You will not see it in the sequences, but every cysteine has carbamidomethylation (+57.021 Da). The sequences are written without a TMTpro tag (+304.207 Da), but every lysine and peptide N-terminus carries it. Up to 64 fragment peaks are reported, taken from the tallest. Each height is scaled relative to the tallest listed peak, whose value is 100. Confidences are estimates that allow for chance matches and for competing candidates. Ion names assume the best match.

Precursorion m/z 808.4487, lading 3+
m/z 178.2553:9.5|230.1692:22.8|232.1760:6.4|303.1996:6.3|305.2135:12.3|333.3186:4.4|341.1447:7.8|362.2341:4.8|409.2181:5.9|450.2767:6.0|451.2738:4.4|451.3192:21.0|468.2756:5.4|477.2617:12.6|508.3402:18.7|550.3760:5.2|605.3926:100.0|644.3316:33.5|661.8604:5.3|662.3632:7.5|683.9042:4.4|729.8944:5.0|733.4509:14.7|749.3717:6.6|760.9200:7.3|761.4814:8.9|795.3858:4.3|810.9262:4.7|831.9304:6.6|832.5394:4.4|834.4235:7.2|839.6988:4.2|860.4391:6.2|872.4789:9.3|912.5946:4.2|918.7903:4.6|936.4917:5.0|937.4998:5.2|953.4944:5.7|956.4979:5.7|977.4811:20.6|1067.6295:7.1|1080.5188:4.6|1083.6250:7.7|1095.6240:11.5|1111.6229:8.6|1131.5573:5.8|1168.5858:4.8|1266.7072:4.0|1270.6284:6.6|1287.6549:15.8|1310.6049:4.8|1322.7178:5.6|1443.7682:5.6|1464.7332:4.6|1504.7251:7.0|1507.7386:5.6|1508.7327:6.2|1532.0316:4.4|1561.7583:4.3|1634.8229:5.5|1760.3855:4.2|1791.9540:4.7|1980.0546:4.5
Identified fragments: 451.3192 is y1; 508.3402 is y2; 605.3926 is y3; 303.1996 is y3 2+; 761.4814 is y5; 362.2341 is b1; 477.2617 is b2; 1095.6240 is b5; 1322.7178 is b8; 661.8604 is b8 2+; 831.9304 is b12 2+; 860.4391 is b13 2+; 749.3717 is y14-NH3 2+; 729.8944 is b10-H2O 2+; 1067.6295 is a5; 341.1447 is PGAD internal; 305.2135 is intact tag; 662.3632 is b8 2+ isotope
Sequence: GDKGEP[Oxidation]GGPGADGVPGK, 0.70

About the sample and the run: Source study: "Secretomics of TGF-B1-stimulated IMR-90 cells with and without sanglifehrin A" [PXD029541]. The analysed material came from Homo sapiens. The study asks whether the natural product sanglifehrin A, which targets the collagen chaperone cyclophilin B, reduces collagen secretion by activated myofibroblasts. The secreted proteins of TGF-beta1-stimulated IMR-90 lung fibroblasts, with and without sanglifehrin A, were profiled by TMT-labelled quantitative proteomics. Each run holds a fraction of one multiplexed pool. Sample details: strain: IMR-90; material: lung fibroblast culture supernatant (secretome); method: TMT multiplexed, Orbitrap Fusion Lumos; extract: tryptic peptides. The protease used was trypsin.